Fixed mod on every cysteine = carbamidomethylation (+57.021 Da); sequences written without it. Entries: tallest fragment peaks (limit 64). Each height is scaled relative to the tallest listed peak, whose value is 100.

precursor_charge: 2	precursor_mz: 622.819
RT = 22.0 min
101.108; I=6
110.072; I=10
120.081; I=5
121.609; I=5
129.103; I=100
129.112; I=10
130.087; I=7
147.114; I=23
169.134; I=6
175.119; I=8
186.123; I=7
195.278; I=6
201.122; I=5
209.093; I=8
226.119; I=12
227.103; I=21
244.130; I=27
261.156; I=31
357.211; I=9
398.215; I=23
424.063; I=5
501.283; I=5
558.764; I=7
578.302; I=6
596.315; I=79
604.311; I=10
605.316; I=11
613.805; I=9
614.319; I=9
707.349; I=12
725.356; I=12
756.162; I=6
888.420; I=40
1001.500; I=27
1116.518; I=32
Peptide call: KDLYEPTHGGK [99%]
Modifications: none
Matched intensity: 83%
Neutral mass: 1243.623 Da
Order taken from the database: P6-T7
Matched peaks:
mz,ion
129.103,y1-H2O
596.315,y6
888.420,y8
1116.518,y10
261.156,y3
244.130,b2
1001.500,y9
147.114,y1
398.215,y4
227.103,b2-NH3
226.119,b2-H2O
725.356,y7
707.349,y7-H2O
110.072,imm. H
357.211,b3
613.805,parent-H2O++
186.123,y2-H2O
130.087,y1-NH3
558.764,y10++
578.302,y6-H2O
101.108,a1

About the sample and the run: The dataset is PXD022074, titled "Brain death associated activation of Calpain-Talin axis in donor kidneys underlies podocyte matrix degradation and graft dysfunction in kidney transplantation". Source organism: Homo sapiens. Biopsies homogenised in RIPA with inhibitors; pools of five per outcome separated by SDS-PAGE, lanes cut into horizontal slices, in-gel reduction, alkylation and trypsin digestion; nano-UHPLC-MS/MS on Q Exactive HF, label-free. Experimental condition: run type: fraction series; material: kidney cortex biopsy, pooled; fraction: gel slice 11. Enzymatic digestion was performed using trypsin. Instrument for these spectra: Q Exactive HF.